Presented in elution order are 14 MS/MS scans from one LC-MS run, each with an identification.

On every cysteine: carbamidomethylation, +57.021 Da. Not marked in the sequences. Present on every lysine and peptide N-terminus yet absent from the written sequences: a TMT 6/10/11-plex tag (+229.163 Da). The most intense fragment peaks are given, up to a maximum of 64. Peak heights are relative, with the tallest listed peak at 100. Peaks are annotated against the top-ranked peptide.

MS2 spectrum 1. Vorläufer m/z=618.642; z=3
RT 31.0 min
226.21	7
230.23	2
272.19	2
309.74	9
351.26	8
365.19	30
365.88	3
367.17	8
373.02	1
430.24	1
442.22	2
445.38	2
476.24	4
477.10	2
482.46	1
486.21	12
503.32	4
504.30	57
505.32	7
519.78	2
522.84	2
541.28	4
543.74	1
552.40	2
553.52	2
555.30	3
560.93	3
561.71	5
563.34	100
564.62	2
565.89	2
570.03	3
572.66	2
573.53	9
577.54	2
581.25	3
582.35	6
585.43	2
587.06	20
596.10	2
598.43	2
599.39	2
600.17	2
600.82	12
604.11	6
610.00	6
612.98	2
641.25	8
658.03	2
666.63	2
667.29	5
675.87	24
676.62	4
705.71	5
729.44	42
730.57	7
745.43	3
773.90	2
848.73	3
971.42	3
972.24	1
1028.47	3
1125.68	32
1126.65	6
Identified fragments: 573.53 is y(5)+ | 745.43 is y(7)+ | 971.42 is y(9)+ | 1028.47 is y(10)+ | 1125.68 is y(11)+ | 563.34 is y(11)++ | 675.87 is y(13)++ | 367.17 is b(1)+ | 504.30 is b(2)+ | 729.44 is b(4)+ | 641.25 is b(10)++ | 476.24 is a(2)+ | 486.21 is y(9)++ or b(2)-H2O+ | 505.32 is b(2)+ isotope | 730.57 is b(4)+ isotope | 972.24 is y(9)+ isotope | 1126.65 is y(11)+ isotope
Match: HHPQPGPEGDEATPR
Confidence in the match: 0.99
Mods: only the fixed ones | Bond coverage: 7 of 14 | Protein's organism: Paratrimastix pyriformis

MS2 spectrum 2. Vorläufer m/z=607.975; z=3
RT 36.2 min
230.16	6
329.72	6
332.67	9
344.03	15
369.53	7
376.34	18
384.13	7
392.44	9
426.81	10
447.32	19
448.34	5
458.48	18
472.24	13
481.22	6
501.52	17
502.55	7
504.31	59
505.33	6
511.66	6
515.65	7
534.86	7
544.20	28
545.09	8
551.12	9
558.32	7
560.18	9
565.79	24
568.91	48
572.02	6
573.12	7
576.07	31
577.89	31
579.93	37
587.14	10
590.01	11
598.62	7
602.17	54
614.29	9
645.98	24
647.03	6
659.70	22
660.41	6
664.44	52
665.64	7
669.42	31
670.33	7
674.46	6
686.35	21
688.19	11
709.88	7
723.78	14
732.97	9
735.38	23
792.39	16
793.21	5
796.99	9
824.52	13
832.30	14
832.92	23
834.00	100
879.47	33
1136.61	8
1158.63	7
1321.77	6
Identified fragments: 376.34 is y(1)+ | 447.32 is y(2)+ | 504.31 is y(3)+ | 664.44 is y(4)+ | 332.67 is y(4)++ | 735.38 is y(5)+ | 792.39 is y(6)+ | 879.47 is y(7)+ | 1136.61 is y(9)+ | 568.91 is y(9)++ | 1321.77 is y(11)+ | 558.32 is b(3)+ | 686.35 is b(4)+ | 344.03 is b(4)++ | 392.44 is b(5)++ | 472.24 is b(6)++ | 515.65 is b(7)++ | 544.20 is b(8)++ | 1158.63 is b(9)+ | 579.93 is b(9)++ | 659.70 is b(10)++ | 688.19 is b(11)++ | 723.78 is b(12)++ | 709.88 is y(12)-H2O++ | 669.42 is b(4)-NH3+ | 602.17 is precursor-H2O+++ | 448.34 is y(2)+ isotope | 505.33 is y(3)+ isotope | 670.33 is b(4)-NH3+ isotope | 793.21 is y(6)+ isotope
Match: RDGQPCSGACGAK
Confidence in the match: 0.99
Mods: only the fixed ones | Bond coverage: 11 of 12

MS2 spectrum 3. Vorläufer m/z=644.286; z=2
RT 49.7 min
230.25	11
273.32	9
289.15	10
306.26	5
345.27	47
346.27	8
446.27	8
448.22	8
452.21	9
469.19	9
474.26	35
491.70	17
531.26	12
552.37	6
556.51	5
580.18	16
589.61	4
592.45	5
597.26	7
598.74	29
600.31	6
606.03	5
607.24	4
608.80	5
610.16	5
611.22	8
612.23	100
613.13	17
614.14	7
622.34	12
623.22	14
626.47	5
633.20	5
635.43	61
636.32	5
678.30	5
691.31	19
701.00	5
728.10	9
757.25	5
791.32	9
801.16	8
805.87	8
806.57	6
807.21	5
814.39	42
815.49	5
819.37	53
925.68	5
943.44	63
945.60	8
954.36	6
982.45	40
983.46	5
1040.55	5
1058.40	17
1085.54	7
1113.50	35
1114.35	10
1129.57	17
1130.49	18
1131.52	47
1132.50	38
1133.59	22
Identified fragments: 306.26 is y(2)+ | 469.19 is y(3)+ | 597.26 is y(4)+ | 757.25 is y(5)+ | 814.39 is y(6)+ | 943.44 is y(7)+ | 345.27 is b(1)+ | 474.26 is b(2)+ | 531.26 is b(3)+ | 691.31 is b(4)+ | 819.37 is b(5)+ | 982.45 is b(6)+ | 1113.50 is b(7)+ | 289.15 is y(2)-NH3+ | 452.21 is y(3)-NH3+ | 446.27 is a(2)+ | 954.36 is a(6)+ | 1085.54 is a(7)+ | 635.43 is precursor-H2O++ | 815.49 is y(6)+ isotope | 983.46 is b(6)+ isotope | 1114.35 is b(7)+ isotope
Match: DEGCQYMR
Confidence in the match: 0.99
Mods: only the fixed ones | Bond coverage: 7 of 7 | Protein's organism: Paratrimastix pyriformis

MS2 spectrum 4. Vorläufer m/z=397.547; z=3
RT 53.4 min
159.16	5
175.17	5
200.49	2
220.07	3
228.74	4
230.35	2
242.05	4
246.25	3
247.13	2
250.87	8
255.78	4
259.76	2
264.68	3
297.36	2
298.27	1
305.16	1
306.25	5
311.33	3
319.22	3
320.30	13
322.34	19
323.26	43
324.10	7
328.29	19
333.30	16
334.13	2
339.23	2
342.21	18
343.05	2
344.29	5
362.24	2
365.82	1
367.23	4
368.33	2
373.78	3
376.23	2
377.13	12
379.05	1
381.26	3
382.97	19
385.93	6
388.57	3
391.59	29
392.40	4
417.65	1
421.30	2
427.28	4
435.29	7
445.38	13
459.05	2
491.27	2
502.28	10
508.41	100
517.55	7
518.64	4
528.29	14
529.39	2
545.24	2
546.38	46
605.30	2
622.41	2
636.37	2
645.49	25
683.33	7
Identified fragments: 175.17 is y(1)+ | 322.34 is y(2)+ | 508.41 is y(3)+ | 645.49 is y(4)+ | 323.26 is y(4)++ | 373.78 is y(5)++ | 344.29 is b(1)+ | 445.38 is b(2)+ | 546.38 is b(3)+ | 342.21 is b(4)++ | 435.29 is b(5)++ | 528.29 is b(3)-H2O+ | 333.30 is b(4)-H2O++ | 391.59 is precursor-H2O+++ | 159.16 is imm(W) | 529.39 is b(3)-H2O+ isotope
Match: NTTHWFR
Confidence in the match: 0.99
Mods: only the fixed ones | Bond coverage: 6 of 6 | Protein's organism: Paratrimastix pyriformis

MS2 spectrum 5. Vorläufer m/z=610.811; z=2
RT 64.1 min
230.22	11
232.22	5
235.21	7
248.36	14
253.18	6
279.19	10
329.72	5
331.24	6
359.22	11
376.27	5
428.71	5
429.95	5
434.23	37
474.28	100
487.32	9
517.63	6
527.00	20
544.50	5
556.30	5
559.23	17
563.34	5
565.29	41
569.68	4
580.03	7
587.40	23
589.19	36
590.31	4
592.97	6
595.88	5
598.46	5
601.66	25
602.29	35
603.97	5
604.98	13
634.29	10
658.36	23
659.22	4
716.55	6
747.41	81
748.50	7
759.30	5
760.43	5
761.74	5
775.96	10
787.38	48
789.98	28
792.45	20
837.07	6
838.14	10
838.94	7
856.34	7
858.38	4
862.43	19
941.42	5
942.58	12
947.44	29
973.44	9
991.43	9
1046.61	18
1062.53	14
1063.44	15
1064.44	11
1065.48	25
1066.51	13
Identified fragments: 434.23 is y(3)+ | 563.34 is y(4)+ | 634.29 is y(5)+ | 747.41 is y(6)+ | 862.43 is y(7)+ | 359.22 is b(1)+ | 474.28 is b(2)+ | 587.40 is b(3)+ | 658.36 is b(4)+ | 787.38 is b(5)+ | 947.44 is b(6)+ | 1046.61 is b(7)+ | 331.24 is a(1)+ | 559.23 is a(3)+ | 602.29 is precursor-H2O++ | 659.22 is b(4)+ isotope | 748.50 is y(6)+ isotope
Match: EDIAECVR
Confidence in the match: 0.99
Mods: only the fixed ones | Bond coverage: 7 of 7 | Protein's organism: Paratrimastix pyriformis

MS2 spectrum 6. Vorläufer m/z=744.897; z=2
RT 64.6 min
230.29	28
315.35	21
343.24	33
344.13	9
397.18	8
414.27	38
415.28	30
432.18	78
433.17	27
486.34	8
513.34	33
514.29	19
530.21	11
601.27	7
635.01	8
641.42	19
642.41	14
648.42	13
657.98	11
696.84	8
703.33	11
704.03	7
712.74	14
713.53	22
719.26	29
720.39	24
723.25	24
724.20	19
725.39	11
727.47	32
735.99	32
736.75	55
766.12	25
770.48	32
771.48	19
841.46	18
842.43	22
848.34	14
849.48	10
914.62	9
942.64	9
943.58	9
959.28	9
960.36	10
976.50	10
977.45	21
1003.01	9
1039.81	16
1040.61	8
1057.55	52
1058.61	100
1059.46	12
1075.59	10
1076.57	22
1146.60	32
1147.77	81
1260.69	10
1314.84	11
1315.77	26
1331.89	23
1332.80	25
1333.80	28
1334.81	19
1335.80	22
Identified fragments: 432.18 is y(3)+ | 648.42 is y(5)+ | 719.26 is y(6)+ | 848.34 is y(7)+ | 976.50 is y(8)+ | 1075.59 is y(9)+ | 1146.60 is y(10)+ | 343.24 is b(1)+ | 414.27 is b(2)+ | 513.34 is b(3)+ | 641.42 is b(4)+ | 770.48 is b(5)+ | 841.46 is b(6)+ | 942.64 is b(7)+ | 1057.55 is b(8)+ | 530.21 is y(4)-NH3+ | 735.99 is precursor-H2O++ | 736.75 is precursor-NH3++ | 433.17 is y(3)+ isotope | 771.48 is b(5)+ isotope
Match: IAVQEATDQER
Confidence in the match: 0.99
Mods: only the fixed ones | Bond coverage: 8 of 10 | Protein's organism: Paratrimastix pyriformis

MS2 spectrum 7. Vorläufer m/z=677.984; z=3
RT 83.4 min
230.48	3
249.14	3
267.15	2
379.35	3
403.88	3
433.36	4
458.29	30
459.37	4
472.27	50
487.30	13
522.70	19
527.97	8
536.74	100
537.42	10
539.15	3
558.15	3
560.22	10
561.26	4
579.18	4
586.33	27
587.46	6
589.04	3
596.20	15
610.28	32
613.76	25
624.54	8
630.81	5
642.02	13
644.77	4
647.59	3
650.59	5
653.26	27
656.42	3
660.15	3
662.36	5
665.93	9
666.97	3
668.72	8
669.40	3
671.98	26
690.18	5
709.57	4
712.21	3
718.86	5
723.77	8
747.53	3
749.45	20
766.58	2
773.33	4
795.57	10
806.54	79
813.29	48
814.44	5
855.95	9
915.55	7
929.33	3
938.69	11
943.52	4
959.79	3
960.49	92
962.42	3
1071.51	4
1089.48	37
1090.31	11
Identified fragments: 379.35 is y(3)+ | 539.15 is y(4)+ | 596.20 is y(5)+ | 653.26 is y(6)+ | 813.29 is y(7)+ | 960.49 is y(8)+ | 1089.48 is y(9)+ | 613.76 is y(10)++ | 642.02 is y(11)++ | 723.77 is y(12)++ | 773.33 is y(13)++ | 487.30 is b(3)+ | 586.33 is b(4)+ | 749.45 is b(5)+ | 806.54 is b(6)+ | 943.52 is b(7)+ | 472.27 is b(7)++ | 536.74 is b(8)++ | 610.28 is b(9)++ | 718.86 is b(11)++ | 747.53 is b(12)++ | 855.95 is b(14)++ | 929.33 is b(15)++ | 527.97 is b(8)-H2O++ | 915.55 is a(7)+ | 671.98 is precursor-H2O+++ | 587.46 is b(4)+ isotope | 814.44 is y(7)+ isotope | 1090.31 is y(9)+ isotope
Match: SVAVYGHEFCGGCGFR
Confidence in the match: 0.99
Mods: only the fixed ones | Bond coverage: 13 of 15 | Protein's organism: Paratrimastix pyriformis

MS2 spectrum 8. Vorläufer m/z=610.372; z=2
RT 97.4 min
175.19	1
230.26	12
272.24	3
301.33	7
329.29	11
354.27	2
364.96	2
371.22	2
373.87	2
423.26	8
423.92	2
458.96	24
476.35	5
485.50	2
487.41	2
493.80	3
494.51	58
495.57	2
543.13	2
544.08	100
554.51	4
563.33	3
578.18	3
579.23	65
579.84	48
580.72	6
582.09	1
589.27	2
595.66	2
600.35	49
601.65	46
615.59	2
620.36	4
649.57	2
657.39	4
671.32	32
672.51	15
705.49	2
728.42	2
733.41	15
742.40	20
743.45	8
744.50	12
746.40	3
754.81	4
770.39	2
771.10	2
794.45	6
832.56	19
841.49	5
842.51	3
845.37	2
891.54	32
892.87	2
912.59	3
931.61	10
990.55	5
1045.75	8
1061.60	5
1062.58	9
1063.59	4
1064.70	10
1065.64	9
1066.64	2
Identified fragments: 175.19 is y(1)+ | 487.41 is y(4)+ | 600.35 is y(5)+ | 657.39 is y(6)+ | 744.50 is y(7)+ | 891.54 is y(8)+ | 329.29 is b(1)+ | 476.35 is b(2)+ | 563.33 is b(3)+ | 620.36 is b(4)+ | 733.41 is b(5)+ | 832.56 is b(6)+ | 931.61 is b(7)+ | 1045.75 is b(8)+ | 272.24 is y(2)-NH3+ | 301.33 is a(1)+ | 705.49 is a(5)+ | 601.65 is precursor-H2O++
Match: VFSGIVVNR
Confidence in the match: 0.99
Mods: only the fixed ones | Bond coverage: 8 of 8 | Protein's organism: Paratrimastix pyriformis

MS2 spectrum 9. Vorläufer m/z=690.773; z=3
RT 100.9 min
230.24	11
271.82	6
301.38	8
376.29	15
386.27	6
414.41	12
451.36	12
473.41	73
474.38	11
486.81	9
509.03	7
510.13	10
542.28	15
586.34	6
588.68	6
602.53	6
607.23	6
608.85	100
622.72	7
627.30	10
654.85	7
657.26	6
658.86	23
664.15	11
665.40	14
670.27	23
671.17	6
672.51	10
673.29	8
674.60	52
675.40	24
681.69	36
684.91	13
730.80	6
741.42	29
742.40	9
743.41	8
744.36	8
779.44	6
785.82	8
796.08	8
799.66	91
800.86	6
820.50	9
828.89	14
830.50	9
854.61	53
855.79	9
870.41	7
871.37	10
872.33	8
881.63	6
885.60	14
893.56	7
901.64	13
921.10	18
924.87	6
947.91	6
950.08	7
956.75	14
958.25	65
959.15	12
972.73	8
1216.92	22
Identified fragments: 376.29 is y(1)+ | 473.41 is y(2)+ | 830.50 is y(3)+ | 901.64 is y(4)+ | 451.36 is y(4)++ | 972.73 is y(5)+ | 486.81 is y(5)++ | 1216.92 is y(7)+ | 608.85 is y(7)++ | 665.40 is y(8)++ | 828.89 is y(11)++ | 885.60 is y(12)++ | 301.38 is b(1)+ | 414.41 is b(2)+ | 542.28 is b(3)+ | 670.27 is b(4)+ | 741.42 is b(5)+ | 854.61 is b(6)+ | 799.66 is b(11)++ | 386.27 is a(2)+ | 684.91 is precursor-H2O+++ | 474.38 is y(2)+ isotope | 671.17 is b(4)+ isotope | 742.40 is b(5)+ isotope | 855.79 is b(6)+ isotope
Match: ALQQALPFAAKPK
Confidence in the match: 0.99
Mods: only the fixed ones | Bond coverage: 11 of 12 | Protein's organism: Paratrimastix pyriformis

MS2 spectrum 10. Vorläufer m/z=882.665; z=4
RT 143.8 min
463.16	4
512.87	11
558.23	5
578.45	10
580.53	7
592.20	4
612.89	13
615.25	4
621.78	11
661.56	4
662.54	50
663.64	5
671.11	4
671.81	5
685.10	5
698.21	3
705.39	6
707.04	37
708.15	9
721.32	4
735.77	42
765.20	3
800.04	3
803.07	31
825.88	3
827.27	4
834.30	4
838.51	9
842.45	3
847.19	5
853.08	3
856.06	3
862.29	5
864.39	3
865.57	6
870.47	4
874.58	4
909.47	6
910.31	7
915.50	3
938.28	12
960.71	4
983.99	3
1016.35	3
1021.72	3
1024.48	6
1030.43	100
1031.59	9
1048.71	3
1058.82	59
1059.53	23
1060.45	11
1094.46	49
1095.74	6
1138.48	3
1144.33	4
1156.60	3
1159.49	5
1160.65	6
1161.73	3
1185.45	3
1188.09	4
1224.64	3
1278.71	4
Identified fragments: 463.16 is y(3)+ | 592.20 is y(4)+ | 721.32 is y(5)+ | 834.30 is y(6)+ | 1159.49 is y(9)+ | 938.28 is y(16)++ | 1030.43 is y(18)++ | 1058.82 is y(19)++ | 1094.46 is y(20)++ | 558.23 is b(4)+ | 705.39 is b(5)+ | 1024.48 is b(8)+ | 512.87 is b(8)++ | 578.45 is b(9)++ | 621.78 is b(10)++ | 707.04 is b(12)++ | 915.50 is y(7)-H2O+
Match: SAAVM(ox)GFDMSVAGPSGPGFEVEPEVLEECQR
Confidence in the match: 0.90
Mods: oxidation on M5 | Bond coverage: 14 of 30 | Protein's organism: Paratrimastix pyriformis

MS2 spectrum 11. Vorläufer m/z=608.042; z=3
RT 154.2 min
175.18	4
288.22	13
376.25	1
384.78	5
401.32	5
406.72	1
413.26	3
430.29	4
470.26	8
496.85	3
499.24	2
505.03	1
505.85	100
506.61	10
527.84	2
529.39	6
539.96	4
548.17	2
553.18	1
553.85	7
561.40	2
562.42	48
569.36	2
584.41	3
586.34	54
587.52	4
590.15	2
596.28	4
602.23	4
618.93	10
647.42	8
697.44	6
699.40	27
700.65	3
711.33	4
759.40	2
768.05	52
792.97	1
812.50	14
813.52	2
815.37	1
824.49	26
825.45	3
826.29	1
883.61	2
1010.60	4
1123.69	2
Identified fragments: 175.18 is y(1)+ | 288.22 is y(2)+ | 401.32 is y(3)+ | 529.39 is y(4)+ | 586.34 is y(5)+ | 699.40 is y(6)+ | 812.50 is y(7)+ | 883.61 is y(8)+ | 430.29 is b(2)+ | 584.41 is b(4)+ | 697.44 is b(5)+ | 384.78 is b(6)++ | 470.26 is b(8)++ | 1010.60 is b(9)+ | 505.85 is b(9)++ | 1123.69 is b(10)+ | 562.42 is b(10)++ | 618.93 is b(11)++ | 647.42 is b(12)++ | 711.33 is b(13)++ | 768.05 is b(14)++ | 824.49 is b(15)++ | 496.85 is b(9)-H2O++ | 602.23 is precursor-H2O+++ | 587.52 is y(5)+ isotope | 813.52 is y(7)+ isotope
Match: SLPGLAGNALLGQLLR
Confidence in the match: 0.99
Mods: only the fixed ones | Bond coverage: 12 of 15 | Protein's organism: Paratrimastix pyriformis

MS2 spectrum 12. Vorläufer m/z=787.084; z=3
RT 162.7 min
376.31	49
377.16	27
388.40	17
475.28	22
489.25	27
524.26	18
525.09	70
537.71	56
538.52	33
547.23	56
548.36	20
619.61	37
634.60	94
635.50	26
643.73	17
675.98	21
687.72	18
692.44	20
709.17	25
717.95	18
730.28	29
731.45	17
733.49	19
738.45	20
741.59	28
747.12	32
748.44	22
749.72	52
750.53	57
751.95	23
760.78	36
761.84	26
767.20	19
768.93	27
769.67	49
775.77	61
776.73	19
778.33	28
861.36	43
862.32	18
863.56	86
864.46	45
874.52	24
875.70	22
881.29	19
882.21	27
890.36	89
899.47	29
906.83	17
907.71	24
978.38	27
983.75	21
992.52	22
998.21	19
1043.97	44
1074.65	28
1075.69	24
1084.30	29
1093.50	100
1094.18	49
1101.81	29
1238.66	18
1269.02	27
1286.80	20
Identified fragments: 547.23 is y(4)+ | 747.12 is y(6)+ | 861.36 is y(7)+ | 643.73 is y(10)++ | 890.36 is b(6)+ | 1074.65 is b(8)+ | 619.61 is b(9)++ | 749.72 is b(11)++ | 863.56 is b(13)++ | 906.83 is b(14)++ | 1043.97 is b(16)++ | 1093.50 is b(17)++ | 730.28 is y(6)-NH3+ | 548.36 is y(4)+ isotope | 731.45 is y(6)-NH3+ isotope | 862.32 is y(7)+ isotope | 1075.69 is b(8)+ isotope
Match: FTPVSEIAYNFNLSCLVR
Confidence in the match: 0.90
Mods: only the fixed ones | Bond coverage: 9 of 17 | Protein's organism: Paratrimastix pyriformis

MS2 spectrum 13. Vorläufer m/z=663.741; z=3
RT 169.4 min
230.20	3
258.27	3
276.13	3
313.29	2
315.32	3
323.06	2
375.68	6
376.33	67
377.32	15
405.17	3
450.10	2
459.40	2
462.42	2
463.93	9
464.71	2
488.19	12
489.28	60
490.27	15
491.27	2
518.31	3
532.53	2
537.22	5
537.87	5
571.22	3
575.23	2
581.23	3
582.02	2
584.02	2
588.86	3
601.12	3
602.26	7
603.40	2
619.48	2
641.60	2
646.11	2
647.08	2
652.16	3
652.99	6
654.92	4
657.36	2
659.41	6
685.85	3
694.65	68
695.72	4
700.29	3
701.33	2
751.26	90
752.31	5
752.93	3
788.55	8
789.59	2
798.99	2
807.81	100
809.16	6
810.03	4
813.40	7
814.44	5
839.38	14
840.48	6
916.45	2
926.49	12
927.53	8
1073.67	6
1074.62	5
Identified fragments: 376.33 is y(1)+ | 489.28 is y(2)+ | 602.26 is y(3)+ | 659.41 is y(4)+ | 788.55 is y(5)+ | 916.45 is y(6)+ | 532.53 is y(7)++ | 588.86 is y(8)++ | 571.22 is b(3)+ | 700.29 is b(4)+ | 813.40 is b(5)+ | 926.49 is b(6)+ | 463.93 is b(6)++ | 1073.67 is b(7)+ | 537.22 is b(7)++ | 694.65 is b(10)++ | 751.26 is b(11)++ | 807.81 is b(12)++ | 377.32 is y(1)+ isotope | 490.27 is y(2)+ isotope | 603.40 is y(3)+ isotope | 789.59 is y(5)+ isotope | 927.53 is b(6)+ isotope | 1074.62 is b(7)+ isotope
Match: EVIEILFQEGLIK
Confidence in the match: 0.99
Mods: only the fixed ones | Bond coverage: 10 of 12 | Protein's organism: Paratrimastix pyriformis

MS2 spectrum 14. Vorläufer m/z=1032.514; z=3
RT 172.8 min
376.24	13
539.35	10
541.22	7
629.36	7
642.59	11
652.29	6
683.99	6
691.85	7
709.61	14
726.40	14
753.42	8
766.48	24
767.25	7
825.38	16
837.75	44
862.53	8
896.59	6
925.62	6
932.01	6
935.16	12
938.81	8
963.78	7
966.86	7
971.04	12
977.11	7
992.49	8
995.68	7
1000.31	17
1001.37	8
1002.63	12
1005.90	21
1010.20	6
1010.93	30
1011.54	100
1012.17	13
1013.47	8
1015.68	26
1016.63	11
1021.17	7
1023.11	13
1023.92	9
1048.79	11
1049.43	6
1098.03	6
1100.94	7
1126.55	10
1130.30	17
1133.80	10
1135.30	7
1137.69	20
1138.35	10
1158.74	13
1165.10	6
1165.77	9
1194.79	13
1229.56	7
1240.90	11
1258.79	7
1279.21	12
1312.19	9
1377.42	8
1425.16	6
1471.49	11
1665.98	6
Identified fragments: 376.24 is y(1)+ | 539.35 is y(2)+ | 652.29 is y(3)+ | 709.61 is y(4)+ | 766.48 is y(5)+ | 837.75 is y(6)+ | 1137.69 is y(8)+ | 726.40 is b(5)+ | 825.38 is b(6)+ | 896.59 is b(7)+ | 1158.74 is b(9)+ | 1048.79 is b(16)++ | 1130.30 is b(17)++ | 1165.77 is b(18)++ | 1279.21 is b(21)++ | 971.04 is b(15)-H2O++ | 1015.68 is a(8)+
Match: NGPVEVAFDVYEDFM(ox)HYAGGIYK
Confidence in the match: 0.99
Mods: oxidation on M15 | Bond coverage: 12 of 22 | Protein's organism: Paratrimastix pyriformis

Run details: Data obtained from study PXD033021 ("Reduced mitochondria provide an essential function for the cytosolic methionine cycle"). Biological source: Paratrimastix pyriformis. The sample: material: cells; tmt channels: differential centrifugation subcellular fractions (LOPIT). Digestion enzyme: trypsin. MS instrument: Orbitrap Fusion | fragmentation: CID. Fragment masses are of low resolution, good to about 0.5 m/z.